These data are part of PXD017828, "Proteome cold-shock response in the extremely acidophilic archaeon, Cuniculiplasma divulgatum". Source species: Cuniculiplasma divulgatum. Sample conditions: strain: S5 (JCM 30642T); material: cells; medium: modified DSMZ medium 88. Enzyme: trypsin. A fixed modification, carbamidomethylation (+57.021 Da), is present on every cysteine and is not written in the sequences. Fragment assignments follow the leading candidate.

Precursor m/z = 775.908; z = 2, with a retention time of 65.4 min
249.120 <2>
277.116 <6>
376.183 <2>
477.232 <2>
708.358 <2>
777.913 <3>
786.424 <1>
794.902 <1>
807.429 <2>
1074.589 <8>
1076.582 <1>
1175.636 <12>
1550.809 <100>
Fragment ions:
y6	708.358
y7 +V	807.429
y10 +GPI	1074.589
y11 +T	1175.636
b2 +FE	277.116
b3 +V	376.183
b4 +T	477.232
a2	249.120
parent	1550.809
Proposed sequence: FEVTGPIVEDGFIK [probable]
Elemental formula: C73H111N15O22 | Bonds covered: 5 of 13 | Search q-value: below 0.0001